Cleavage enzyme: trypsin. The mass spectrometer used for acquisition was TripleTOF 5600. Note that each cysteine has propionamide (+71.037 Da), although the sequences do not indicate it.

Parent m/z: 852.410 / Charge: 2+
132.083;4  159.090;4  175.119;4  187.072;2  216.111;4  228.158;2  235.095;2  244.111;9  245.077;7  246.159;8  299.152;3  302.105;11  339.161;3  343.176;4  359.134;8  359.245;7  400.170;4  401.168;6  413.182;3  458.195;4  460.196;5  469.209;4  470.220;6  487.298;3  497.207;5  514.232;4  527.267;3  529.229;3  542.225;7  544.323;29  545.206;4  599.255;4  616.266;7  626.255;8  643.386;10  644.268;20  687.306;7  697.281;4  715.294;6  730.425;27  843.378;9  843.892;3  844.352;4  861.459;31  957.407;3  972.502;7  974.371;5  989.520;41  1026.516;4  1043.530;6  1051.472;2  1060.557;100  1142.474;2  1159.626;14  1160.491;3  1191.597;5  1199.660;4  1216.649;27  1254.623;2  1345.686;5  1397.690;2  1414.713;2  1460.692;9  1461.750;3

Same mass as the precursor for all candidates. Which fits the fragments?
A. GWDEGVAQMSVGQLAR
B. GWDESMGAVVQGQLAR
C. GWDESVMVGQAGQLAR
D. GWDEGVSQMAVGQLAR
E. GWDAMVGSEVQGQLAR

A
Matched b and y ion counts: 21 for A, 11 for B, 11 for C, 16 for D and 10 for E.

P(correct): 99%
Peak labels: 159.090 imm. W | 175.119 y1 | 187.072 internal EG | 216.111 a2 | 244.111 b2 | 245.077 internal DE | 246.159 y2 | 359.134 b3 | 359.245 y3 | 401.168 internal DEGV | 487.298 y4 | 544.323 y5 | 545.206 b5 | 626.255 b6-H2O | 643.386 y6 | 644.268 b6 | 687.306 a7 | 697.281 b7-H2O | 715.294 b7 | 730.425 y7 | 843.378 b8 | 843.892 prec-NH3++ | 861.459 y8 | 972.502 y9-NH3 | 989.520 y9 | 1043.530 y10-NH3 | 1060.557 y10 | 1142.474 b11-H2O | 1159.626 y11 | 1160.491 b11 | 1216.649 y12 | 1345.686 y13 | 1460.692 y14